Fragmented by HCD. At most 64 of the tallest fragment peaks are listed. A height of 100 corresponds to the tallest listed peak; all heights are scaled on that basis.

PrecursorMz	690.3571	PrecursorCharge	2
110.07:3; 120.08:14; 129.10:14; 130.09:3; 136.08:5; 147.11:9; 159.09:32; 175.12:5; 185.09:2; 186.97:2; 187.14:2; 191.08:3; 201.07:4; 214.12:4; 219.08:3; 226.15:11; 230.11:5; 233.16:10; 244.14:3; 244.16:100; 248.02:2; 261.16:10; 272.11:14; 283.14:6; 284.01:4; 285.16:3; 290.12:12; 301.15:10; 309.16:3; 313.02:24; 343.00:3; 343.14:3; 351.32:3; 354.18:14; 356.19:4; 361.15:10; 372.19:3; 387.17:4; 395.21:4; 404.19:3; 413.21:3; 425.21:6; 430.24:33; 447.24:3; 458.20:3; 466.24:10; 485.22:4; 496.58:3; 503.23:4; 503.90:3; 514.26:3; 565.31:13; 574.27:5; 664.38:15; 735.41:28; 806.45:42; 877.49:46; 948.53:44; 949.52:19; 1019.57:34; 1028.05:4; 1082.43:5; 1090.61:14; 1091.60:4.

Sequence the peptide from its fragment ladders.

In neutral form, the 2+ precursor at m/z 690.3571 has a mass of 1378.700 Da.

y ladder from the C-terminus, baseline water + proton = 19.018:
y1 175.12: +156.10 = R
y3 395.21: +220.09 = maybe G + Y; order not shown
y4 466.24: +71.03 = A
y5 565.31: +99.07 = V
y6 664.38: +99.07 = V
y7 735.41: +71.03 = A
y8 806.45: +71.04 = A
y9 877.49: +71.04 = A
y10 948.53: +71.04 = A
y11 1019.57: +71.04 = A
y12 1090.61: +71.04 = A
Step from the final y ion to the whole peptide (MH+): 289.10 = a stretch that the mass alone does not identify

b series, N-terminal residue first, counted from a proton (1.007):
b2 219.08: +218.07 = maybe A + M(+15.99), or M + S; order not shown
b3 290.12: +71.04 = A
b4 361.15: +71.03 = A
b6 503.23: +142.08 = a gap consistent with A + A
b7 574.27: +71.04 = A

Sequence with mass gaps: <218.07>AAAAAAAVVA<220.09>R.

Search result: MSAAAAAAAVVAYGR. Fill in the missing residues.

218.07 = MS (calculated 218.073)
220.09 = YG (calculated 220.085)
Whole peptide: calculated 1378.703 Da, measured 1378.700.

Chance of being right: 99%
Labelled peaks:
- y1+, 175.12
- y3+, 395.21
- y4+, 466.24
- y5+, 565.31
- y6+, 664.38
- y7+, 735.41
- y8+, 806.45
- y9+, 877.49
- y10+, 948.53
- y11+, 1019.57
- y12+, 1090.61
- b2+, 219.08
- b3+, 290.12
- b4+, 361.15
- b6+, 503.23
- b7+, 574.27
- b2-H2O+, 201.07
- b3-H2O+, 272.11
- b4-H2O+, 343.14
- b6-H2O+, 485.22
- a2+, 191.08
- int AAA, 214.12
- int SAA, 230.11
- int AAAA, 285.16
- int SAAA, 301.15
- Y immonium, 136.08